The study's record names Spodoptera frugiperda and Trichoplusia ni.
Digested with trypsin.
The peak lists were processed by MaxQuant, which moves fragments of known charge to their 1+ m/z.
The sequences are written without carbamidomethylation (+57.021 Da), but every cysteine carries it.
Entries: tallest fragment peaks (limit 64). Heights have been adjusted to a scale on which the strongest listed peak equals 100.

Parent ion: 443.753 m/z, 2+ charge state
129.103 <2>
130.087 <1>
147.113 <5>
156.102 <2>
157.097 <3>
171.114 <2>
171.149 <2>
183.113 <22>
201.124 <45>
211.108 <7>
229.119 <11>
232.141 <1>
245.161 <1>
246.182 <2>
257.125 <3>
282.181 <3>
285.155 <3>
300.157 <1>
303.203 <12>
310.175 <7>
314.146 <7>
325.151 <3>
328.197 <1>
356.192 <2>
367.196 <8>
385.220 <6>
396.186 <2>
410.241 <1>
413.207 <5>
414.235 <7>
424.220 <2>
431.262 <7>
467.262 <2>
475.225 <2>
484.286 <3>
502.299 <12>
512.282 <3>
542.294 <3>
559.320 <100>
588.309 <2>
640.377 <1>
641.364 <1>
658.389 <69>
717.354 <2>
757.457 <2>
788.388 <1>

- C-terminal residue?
  K, lysine.

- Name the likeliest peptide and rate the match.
  EVVGAQGVK (very strong)

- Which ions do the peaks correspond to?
  147.113 y_1, 246.182 y_2, 303.203 y_3, 431.262 y_4, 502.299 y_5, 559.320 y_6, 658.389 y_7, 757.457 y_8, 229.119 b_2, 129.103 y_1-H2O, 130.087 y_1-NH3, 414.235 y_4-NH3, 542.294 y_6-NH3, 641.364 y_7-NH3, 211.108 b_2-H2O, 310.175 b_3-H2O, 367.196 b_4-H2O, 201.124 a_2, 157.097 internal VG, 257.125 internal GAQ, 285.155 internal QGV, 314.146 internal GAQG, 356.192 internal VGAQ

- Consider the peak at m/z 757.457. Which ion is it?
  The annotation at m/z 757.457 is y_8, which stands for the last 8 residues (VVGAQGVK), charge 1+.